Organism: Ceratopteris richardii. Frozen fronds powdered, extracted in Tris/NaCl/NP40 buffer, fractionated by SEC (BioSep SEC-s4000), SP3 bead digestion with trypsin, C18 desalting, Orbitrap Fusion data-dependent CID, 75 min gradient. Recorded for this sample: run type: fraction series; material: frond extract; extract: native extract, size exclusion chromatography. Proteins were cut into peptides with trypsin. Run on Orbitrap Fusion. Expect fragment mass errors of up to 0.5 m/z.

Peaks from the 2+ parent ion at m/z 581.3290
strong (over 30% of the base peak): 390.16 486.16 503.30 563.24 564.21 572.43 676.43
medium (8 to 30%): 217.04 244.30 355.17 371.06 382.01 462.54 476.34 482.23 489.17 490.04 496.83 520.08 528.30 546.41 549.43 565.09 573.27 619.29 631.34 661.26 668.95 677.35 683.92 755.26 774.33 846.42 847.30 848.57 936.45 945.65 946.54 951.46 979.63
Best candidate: TDVGITIFAPK
Estimated probability: 0.98
Mods: none; Precursor mass error: -0.6 ppm; Explained intensity: 32%; Cleavages seen: 5 of 10; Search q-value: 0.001; Protein match: FAS1 domain-containing protein (KP509_10G036000, A0A8T2U096); Neutral mass: 1160.643 Da
Interpreted peaks: {"b2": 217.04, "y2": 244.30, "b4-H2O": 355.17, "b5": 486.16, "precursor-H2O++": 572.43, "y6": 676.43, "y6 isotope": 677.35, "y8": 846.42, "b8": 847.30, "y9": 945.65}